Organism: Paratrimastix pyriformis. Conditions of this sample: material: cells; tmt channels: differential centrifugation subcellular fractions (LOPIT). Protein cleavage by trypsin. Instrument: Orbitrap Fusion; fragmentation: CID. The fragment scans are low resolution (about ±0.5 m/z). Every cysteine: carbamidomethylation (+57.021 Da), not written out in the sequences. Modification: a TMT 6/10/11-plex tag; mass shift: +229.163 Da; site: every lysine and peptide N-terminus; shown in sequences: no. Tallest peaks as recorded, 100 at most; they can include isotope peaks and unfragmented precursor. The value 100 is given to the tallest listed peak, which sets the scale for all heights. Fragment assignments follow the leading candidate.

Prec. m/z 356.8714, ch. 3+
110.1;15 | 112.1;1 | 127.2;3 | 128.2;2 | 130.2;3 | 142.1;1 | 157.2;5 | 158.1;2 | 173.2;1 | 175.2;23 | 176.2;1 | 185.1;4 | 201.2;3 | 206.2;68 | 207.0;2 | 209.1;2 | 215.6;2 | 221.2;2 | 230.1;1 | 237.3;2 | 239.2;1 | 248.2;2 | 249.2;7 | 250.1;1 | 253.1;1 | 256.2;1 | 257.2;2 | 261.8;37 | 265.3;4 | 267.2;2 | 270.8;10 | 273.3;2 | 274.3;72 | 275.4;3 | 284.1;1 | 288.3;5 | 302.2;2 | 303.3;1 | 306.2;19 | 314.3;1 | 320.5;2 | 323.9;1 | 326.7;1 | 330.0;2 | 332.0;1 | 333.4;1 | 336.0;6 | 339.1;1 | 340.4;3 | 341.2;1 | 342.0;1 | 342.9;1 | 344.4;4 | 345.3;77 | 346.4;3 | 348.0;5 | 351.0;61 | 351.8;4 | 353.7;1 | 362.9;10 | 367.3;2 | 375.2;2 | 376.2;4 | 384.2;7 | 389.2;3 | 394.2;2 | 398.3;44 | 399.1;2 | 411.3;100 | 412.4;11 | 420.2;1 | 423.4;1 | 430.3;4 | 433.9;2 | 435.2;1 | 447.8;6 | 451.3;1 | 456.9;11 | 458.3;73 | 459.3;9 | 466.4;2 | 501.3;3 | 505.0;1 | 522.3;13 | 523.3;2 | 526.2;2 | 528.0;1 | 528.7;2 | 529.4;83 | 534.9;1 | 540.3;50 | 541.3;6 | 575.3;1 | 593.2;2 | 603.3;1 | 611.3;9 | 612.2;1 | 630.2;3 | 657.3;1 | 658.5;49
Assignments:
imm(H): 110.1
y1-H2O+: 157.2
y1+: 175.2
y3++: 206.2
y2-NH3+: 257.2
y4++: 270.8
y2+: 274.3
y5++: 306.2
b1+: 345.3
prec-H2O+++: 351.0
y6++: 362.9
b5++: 398.3
y3+: 411.3
y3+ M+1: 412.4
a2+: 430.3
b6++: 447.8
b2+: 458.3
b2+ M+1: 459.3
b3+: 529.4
y4+: 540.3
y4+ M+1: 541.3
y5+: 611.3
y5+ M+1: 612.2
b4+: 658.5
Peptide: DLAEHVR
Assignment confidence: 0.99
Calculated mass: 1067.5926 Da
Mass error: -0.3 ppm
Share of listed intensity explained: 79%
Organism: Paratrimastix pyriformis